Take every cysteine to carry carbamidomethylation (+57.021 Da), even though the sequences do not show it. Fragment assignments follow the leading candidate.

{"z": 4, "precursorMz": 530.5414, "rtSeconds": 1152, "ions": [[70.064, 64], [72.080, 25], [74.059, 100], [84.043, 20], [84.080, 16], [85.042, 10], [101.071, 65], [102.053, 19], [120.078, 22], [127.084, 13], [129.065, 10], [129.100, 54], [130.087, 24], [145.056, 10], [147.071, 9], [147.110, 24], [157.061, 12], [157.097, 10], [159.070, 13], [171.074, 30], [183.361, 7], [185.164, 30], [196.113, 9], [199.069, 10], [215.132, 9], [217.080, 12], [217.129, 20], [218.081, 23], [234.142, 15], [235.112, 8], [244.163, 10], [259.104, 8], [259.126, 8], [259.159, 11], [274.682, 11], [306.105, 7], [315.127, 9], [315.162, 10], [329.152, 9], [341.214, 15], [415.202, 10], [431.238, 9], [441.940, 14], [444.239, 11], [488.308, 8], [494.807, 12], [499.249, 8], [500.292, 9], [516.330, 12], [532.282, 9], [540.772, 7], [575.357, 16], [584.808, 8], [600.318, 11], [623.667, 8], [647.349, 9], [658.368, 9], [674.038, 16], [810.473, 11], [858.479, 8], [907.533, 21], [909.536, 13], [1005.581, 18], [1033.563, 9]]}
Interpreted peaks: 147.110 y1 +K, 74.059 y1 2+, 234.142 y2 +S, 810.473 y7, 907.533 y8 +P, 217.080 b2 +TD, 129.100 y1-H2O, 130.087 y1-NH3, 444.239 y4-NH3, 199.069 b2-H2O, 315.127 internal GEQ, 315.162 internal QVS, 341.214 internal QVL, 431.238 internal PPHV, 70.064 imm(P), 72.080 imm(V), 84.043 imm(E-H2O), 84.080 imm(K-NH3), 101.071 imm(Q), 102.053 imm(E), 120.078 imm(F)
Peptide: TDGEQVLKFPPPHVIQVSK
Estimated confidence: fairly high, 90%
Formula: C97H155N25O28; Calculated monoisotopic mass: 2118.1473 Da; Precursor error: -5.1 ppm; Matched intensity: 53%; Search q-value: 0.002; Residues the ladder does not order: T1-D2, G3-P11, H13-V17

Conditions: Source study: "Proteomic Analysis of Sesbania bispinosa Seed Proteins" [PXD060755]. The proteins were cleaved with trypsin. The instrument in this experiment was 6540 Q-TOF LC/MS.